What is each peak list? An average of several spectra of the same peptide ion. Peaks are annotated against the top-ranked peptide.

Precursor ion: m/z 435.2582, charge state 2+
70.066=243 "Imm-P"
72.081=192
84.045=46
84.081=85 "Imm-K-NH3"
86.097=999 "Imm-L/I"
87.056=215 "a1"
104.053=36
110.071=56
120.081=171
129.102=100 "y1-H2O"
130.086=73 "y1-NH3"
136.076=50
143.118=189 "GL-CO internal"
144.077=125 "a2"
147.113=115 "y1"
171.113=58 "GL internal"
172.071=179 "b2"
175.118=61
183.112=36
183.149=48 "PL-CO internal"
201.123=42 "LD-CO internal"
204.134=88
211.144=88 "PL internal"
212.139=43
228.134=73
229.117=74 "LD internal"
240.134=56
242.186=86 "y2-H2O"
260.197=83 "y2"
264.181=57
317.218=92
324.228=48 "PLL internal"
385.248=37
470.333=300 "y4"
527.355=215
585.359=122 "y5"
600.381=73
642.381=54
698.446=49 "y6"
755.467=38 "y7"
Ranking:
1) (+57.02)-GGLDPLLK (very strong, 99%)
Intensity explained: 70%

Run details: Taxon: Escherichia coli. Fragmentation | HCD.